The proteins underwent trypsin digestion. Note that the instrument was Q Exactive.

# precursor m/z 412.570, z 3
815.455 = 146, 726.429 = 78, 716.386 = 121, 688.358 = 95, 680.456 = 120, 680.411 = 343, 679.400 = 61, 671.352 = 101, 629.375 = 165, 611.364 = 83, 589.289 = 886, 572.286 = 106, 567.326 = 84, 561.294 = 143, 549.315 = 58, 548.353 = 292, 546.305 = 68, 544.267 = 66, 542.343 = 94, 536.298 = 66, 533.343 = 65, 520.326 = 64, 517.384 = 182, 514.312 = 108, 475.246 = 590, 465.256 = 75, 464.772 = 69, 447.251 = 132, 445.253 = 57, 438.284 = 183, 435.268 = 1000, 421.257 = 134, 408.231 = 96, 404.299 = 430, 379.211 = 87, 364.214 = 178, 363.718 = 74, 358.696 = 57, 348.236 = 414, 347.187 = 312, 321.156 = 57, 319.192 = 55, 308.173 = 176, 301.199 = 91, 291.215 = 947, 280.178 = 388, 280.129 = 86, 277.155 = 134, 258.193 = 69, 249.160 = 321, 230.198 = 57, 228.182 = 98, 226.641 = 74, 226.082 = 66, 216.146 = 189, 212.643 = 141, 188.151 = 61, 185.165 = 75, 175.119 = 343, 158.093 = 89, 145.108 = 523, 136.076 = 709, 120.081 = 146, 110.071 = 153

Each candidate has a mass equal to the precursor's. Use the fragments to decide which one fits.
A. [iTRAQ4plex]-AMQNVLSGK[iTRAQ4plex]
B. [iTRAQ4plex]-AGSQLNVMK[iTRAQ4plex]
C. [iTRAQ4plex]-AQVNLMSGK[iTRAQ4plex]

The answer is A. Totals of matched b and y ions: 9 for A, 2 for B and 5 for C.

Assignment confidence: 0.99
Labelled peaks: 291.215 [y1]; 348.236 [y2]; 435.268 [y3]; 548.353 [y4]; 216.146 [b1]; 347.187 [b2]; 475.246 [b3]; 589.289 [b4]; 688.358 [b5]; 188.151 [a1]; 319.192 [a2]; 447.251 [a3]; 561.294 [a4]; 145.108 [cleaved tag]